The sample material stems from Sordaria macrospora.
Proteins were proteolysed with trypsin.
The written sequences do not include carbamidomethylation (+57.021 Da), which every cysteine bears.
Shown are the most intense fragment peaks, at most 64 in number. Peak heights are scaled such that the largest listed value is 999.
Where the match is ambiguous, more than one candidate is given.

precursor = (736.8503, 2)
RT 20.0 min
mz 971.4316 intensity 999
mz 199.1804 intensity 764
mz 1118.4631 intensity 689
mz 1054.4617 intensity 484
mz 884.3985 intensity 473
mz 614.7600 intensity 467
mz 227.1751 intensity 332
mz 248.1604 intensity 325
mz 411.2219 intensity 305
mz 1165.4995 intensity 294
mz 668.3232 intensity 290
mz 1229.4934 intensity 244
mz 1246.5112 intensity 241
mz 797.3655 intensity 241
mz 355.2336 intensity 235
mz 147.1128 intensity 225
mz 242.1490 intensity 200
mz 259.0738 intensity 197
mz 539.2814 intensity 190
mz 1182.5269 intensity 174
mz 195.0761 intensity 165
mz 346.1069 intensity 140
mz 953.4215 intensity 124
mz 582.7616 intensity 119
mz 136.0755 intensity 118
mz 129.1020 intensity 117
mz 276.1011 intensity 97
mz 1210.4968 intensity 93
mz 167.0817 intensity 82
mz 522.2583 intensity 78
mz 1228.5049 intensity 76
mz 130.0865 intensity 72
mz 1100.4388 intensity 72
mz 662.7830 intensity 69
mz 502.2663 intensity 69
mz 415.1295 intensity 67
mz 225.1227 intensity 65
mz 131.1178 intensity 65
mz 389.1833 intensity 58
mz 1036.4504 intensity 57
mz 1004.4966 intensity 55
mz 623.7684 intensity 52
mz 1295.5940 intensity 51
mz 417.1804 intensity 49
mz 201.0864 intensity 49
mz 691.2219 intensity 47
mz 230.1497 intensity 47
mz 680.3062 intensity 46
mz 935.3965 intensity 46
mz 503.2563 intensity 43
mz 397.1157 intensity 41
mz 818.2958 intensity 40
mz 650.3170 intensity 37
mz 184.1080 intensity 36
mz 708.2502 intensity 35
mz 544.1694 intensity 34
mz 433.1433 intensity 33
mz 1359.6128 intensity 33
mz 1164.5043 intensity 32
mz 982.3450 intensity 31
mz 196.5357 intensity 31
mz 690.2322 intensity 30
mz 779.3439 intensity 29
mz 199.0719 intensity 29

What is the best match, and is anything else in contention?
{"ILQM(ox)SSEEQYTK": "99%"}

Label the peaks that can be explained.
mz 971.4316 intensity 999 [y8]
mz 199.1804 intensity 764 [a2]
mz 1118.4631 intensity 689 [y9]
mz 1054.4617 intensity 484 [y9-CH4SO]
mz 884.3985 intensity 473 [y7]
mz 614.7600 intensity 467 [y10-H2O^2]
mz 227.1751 intensity 332 [b2]
mz 248.1604 intensity 325 [y2]
mz 411.2219 intensity 305 [y3]
mz 1165.4995 intensity 294 [?]
mz 668.3232 intensity 290 [y5]
mz 1229.4934 intensity 244 [y10-NH3]
mz 1246.5112 intensity 241 [y10]
mz 797.3655 intensity 241 [y6]
mz 355.2336 intensity 235 [b3]
mz 147.1128 intensity 225 [y1]
mz 242.1490 intensity 200 [int(LQ)]
mz 259.0738 intensity 197 [?]
mz 539.2814 intensity 190 [y4]
mz 1182.5269 intensity 174 [y10-CH4SO]
mz 195.0761 intensity 165 [?]
mz 346.1069 intensity 140 [?]
mz 953.4215 intensity 124 [y8-H2O]
mz 582.7616 intensity 119 [?]
mz 136.0755 intensity 118 [immonium Y]
mz 129.1020 intensity 117 [y1-H2O]
mz 276.1011 intensity 97 [int(QM(ox))]
mz 1210.4968 intensity 93 [?]
mz 167.0817 intensity 82 [?]
mz 522.2583 intensity 78 [y4-NH3]
mz 1228.5049 intensity 76 [y10-H2O]
mz 130.0865 intensity 72 [y1-NH3]
mz 1100.4388 intensity 72 [?]
mz 662.7830 intensity 69 [?]
mz 502.2663 intensity 69 [b4]
mz 415.1295 intensity 67 [?]
mz 225.1227 intensity 65 [?]
mz 131.1178 intensity 65 [?]
mz 389.1833 intensity 58 [int(LQM(ox))]
mz 1036.4504 intensity 57 [?]
mz 1004.4966 intensity 55 [?]
mz 623.7684 intensity 52 [y10^2]
mz 1295.5940 intensity 51 [?]
mz 417.1804 intensity 49 [?]
mz 201.0864 intensity 49 [?]
mz 691.2219 intensity 47 [?]
mz 230.1497 intensity 47 [y2-H2O]
mz 680.3062 intensity 46 [y11^2]
mz 935.3965 intensity 46 [?]
mz 503.2563 intensity 43 [?]
mz 397.1157 intensity 41 [?]
mz 818.2958 intensity 40 [?]
mz 650.3170 intensity 37 [y5-H2O]
mz 184.1080 intensity 36 [?]
mz 708.2502 intensity 35 [?]
mz 544.1694 intensity 34 [?]
mz 433.1433 intensity 33 [?]
mz 1359.6128 intensity 33 [y11]
mz 1164.5043 intensity 32 [?]
mz 982.3450 intensity 31 [?]
mz 196.5357 intensity 31 [?]
mz 690.2322 intensity 30 [?]
mz 779.3439 intensity 29 [?]
mz 199.0719 intensity 29 [?]

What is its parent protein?
RmlD-like substrate binding domain-containing protein (SMACR_03246, A0A8S8ZUG2), residues 327 to 338.

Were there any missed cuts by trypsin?
None.